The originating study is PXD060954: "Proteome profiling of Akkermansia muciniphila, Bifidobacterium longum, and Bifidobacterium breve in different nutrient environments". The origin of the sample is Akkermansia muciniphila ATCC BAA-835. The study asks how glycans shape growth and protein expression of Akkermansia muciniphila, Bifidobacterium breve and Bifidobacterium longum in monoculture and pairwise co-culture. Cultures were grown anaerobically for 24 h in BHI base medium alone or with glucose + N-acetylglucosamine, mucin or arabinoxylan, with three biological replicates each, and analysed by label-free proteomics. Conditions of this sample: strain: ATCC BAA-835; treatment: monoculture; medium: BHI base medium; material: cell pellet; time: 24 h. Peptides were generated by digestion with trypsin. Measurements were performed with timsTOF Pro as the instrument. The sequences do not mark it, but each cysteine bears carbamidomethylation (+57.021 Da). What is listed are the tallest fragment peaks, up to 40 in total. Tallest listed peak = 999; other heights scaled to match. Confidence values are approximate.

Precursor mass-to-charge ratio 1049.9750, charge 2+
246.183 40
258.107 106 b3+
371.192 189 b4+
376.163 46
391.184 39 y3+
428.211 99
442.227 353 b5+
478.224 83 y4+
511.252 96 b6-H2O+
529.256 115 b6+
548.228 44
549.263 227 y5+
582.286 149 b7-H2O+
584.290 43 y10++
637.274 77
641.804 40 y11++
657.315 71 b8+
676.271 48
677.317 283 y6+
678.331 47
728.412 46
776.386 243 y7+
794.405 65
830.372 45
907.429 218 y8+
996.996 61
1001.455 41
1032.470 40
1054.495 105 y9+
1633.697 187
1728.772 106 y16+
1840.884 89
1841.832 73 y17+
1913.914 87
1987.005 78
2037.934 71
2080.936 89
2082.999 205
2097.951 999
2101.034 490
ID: DAALASAGCDIFMVQASESR (confidence 99%)
Elemental formula: C86H139N25O32S2 | Calculated mass: 2097.9459 Da | Precursor mass error: -5.0 ppm | Intensity explained: 46% | Cleavages seen: 14 of 19 | From protein: Histidine--tRNA ligase (Amuc_1397, B2UKU8) | Species: Akkermansia muciniphila